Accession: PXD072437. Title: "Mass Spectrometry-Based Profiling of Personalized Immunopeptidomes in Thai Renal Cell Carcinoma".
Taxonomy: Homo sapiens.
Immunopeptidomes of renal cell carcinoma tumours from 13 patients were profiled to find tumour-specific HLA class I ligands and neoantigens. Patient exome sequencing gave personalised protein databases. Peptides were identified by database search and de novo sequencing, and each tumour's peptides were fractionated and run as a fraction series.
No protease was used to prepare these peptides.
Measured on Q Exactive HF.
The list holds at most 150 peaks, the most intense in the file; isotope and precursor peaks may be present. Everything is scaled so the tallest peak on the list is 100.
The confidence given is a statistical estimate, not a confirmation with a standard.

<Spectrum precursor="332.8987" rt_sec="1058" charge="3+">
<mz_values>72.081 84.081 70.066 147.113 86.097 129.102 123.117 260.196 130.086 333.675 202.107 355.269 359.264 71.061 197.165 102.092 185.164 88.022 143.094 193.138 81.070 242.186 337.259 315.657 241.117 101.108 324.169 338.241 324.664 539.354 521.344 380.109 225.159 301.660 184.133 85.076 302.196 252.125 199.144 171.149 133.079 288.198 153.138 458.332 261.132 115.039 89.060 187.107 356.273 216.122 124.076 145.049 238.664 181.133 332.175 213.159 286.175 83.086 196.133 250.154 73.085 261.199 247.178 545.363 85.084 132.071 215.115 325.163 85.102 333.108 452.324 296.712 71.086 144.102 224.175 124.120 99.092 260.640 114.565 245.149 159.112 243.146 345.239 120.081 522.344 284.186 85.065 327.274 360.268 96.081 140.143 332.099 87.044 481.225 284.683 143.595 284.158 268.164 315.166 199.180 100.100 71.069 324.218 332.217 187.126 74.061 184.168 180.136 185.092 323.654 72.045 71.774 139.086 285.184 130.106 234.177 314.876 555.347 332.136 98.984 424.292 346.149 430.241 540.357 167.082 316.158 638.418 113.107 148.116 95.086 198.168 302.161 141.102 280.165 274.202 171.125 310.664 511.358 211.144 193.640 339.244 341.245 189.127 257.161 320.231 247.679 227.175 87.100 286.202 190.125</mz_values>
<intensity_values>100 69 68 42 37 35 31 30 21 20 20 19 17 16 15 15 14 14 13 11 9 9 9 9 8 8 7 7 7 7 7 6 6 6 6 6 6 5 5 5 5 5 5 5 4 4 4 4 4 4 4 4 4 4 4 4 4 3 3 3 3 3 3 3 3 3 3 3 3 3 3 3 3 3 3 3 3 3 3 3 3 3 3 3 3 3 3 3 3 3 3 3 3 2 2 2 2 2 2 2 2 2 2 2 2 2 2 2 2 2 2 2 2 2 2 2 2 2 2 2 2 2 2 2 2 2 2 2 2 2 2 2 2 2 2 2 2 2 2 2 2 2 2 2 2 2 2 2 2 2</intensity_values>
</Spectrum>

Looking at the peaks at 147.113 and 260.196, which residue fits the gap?
Difference 113.083, in line with leucine or isoleucine (L/I) (residue mass 113.084).

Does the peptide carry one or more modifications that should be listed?
Negative.

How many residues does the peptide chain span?
9 residues long.

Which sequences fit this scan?
KLLPSVVLK
Probability correct: 99%

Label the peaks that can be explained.
70.066 (immonium P), 71.069 (immonium P isotope), 72.081 (immonium V), 73.085 (immonium V isotope), 74.061 (y1^2+), 84.081 (immonium K-NH3), 85.084 (immonium K-NH3 isotope), 86.097 (immonium L/I), 87.100 (immonium L/I isotope), 101.108 (a1), 129.102 (y1-H2O), 130.086 (y1-NH3), 130.106 (y1-H2O isotope), 147.113 (y1), 148.116 (y1 isotope), 159.112 (int. SV-CO), 167.082 (int. PS-H2O), 171.149 (int. VV-CO), 180.136 (y3^2+), 185.092 (int. PS), 185.164 (int. VL-CO), 187.107 (int. SV), 199.144 (int. VV), 199.180 (int. LL-CO), 211.144 (int. LP), 213.159 (int. VL), 224.175 (b2-H2O), 225.159 (b2-NH3), 227.175 (int. LL), 242.186 (b2), 260.196 (y2), 261.199 (y2 isotope), 268.164 (int. SVV-H2O), 284.158 (int. PSV), 286.175 (int. SVV), 327.274 (a3), 337.259 (b3-H2O), 338.241 (b3-NH3), 339.244 (b3-NH3 isotope), 355.269 (b3), 356.273 (b3 isotope), 359.264 (y3), 360.268 (y3 isotope), 452.324 (b4), 458.332 (y4), 511.358 (a5), 521.344 (b5-H2O), 522.344 (b5-H2O isotope), 539.354 (b5), 540.357 (b5 isotope), 545.363 (y5), 638.418 (b6)

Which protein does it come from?
Proheparin-binding EGF-like growth factor (HBEGF, Q99075), residues 2 to 10.

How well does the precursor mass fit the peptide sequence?
Calculated m/z 332.8987 implies an error of 0.0 ppm.

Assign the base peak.
Ion immonium V is the peak at m/z 72.081: the immonium ion of valine.